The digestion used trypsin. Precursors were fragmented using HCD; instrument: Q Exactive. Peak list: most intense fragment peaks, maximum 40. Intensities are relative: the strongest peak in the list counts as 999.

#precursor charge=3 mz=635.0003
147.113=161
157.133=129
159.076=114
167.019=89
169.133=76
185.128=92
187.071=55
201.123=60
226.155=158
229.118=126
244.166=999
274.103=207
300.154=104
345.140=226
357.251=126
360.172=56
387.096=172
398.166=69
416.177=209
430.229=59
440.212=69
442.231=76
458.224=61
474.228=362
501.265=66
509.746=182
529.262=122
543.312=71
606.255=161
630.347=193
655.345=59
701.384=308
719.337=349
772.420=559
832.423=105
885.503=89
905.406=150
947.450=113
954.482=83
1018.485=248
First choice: M(+15.99)NKSELIDAIAASADLPK
Assignment confidence: 0.50
Next best: M(+15.99)NKSELIDAIAASADIPK (prob. 0.50)
Mass alone cannot separate the I and L versions.
Interpreted peaks for the leading candidate: y1 at 147.113, int. AI-28 at 157.133, int. AS at 159.076, int. AI at 185.128, int. DA at 187.071, int. ID-28 at 201.123, y2-18 at 226.155, int. ID at 229.118, y2 at 244.166, int. SAD at 274.103, int. IDA at 300.154, int. ASAD at 345.140, y3 at 357.251, b6^2 at 360.172, b8^2 at 474.228, b9^2 at 509.746, y5 at 543.312, b5 at 606.255, y6 at 630.347, b6-64 at 655.345, y7 at 701.384, b6 at 719.337, y8 at 772.420, b7 at 832.423, y9 at 885.503, b8 at 947.450, b9-64 at 954.482, b9 at 1018.485